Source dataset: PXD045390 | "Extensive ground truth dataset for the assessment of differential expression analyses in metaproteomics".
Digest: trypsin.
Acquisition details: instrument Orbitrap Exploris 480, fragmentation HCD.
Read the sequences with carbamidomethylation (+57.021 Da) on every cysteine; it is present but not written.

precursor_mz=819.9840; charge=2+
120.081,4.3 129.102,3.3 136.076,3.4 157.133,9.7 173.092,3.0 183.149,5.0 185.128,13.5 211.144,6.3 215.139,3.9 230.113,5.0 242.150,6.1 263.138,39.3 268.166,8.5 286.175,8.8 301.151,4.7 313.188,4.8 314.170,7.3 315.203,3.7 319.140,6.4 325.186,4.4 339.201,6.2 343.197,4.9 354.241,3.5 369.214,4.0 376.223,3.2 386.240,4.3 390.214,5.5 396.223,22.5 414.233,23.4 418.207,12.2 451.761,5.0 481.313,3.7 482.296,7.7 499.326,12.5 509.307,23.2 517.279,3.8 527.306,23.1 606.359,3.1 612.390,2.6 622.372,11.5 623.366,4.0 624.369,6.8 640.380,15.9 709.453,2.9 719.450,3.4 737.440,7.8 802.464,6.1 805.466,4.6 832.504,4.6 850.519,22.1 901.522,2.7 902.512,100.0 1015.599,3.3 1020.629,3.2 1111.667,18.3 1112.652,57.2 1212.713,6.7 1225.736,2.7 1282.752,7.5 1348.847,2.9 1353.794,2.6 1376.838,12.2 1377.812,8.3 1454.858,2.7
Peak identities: y2 +PF (263.14) | y3 +L (376.22) | y7 (805.47) | y8 +P (902.51) | y8^2 (451.76) | y9 +I (1015.60) | y10 +P (1112.65) | y11 +L (1225.74) | y12 +G (1282.75) | y13 +A (1353.79) | y14 +T (1454.86) | b2 +AL (185.13) | b3 +T (286.18) | b5 +AG (414.23) | b7 +LP (624.37) | b14 (1376.84) | b15^2 +P (737.44) | b3-18 (268.17) | b4-18 (339.20) | b5-18 (396.22) | b6-18 (509.31) | b7-18 (606.36) | b8-18 (719.45) | b13-18^2 (623.37) | a2 (157.13) | a5 (386.24) | int. TA (173.09) | int. LP-28 (183.15) | int. LP (211.14) | int. LT (215.14) | int. TAG (230.11) | int. AGL (242.15) | int. LTAG (343.20) | int. PPGFKL (640.38) | Imm-F (120.08)
What it could be:
  ALTAGLPIPPGFKLPF (very strong, 99%)
PTMs: none
Elemental formula: C82H127N17O18
Monoisotopic mass: 1637.9545 Da
Error: -0.6 ppm
Explained intensity: 68%
Cleavages seen: 11 of 15
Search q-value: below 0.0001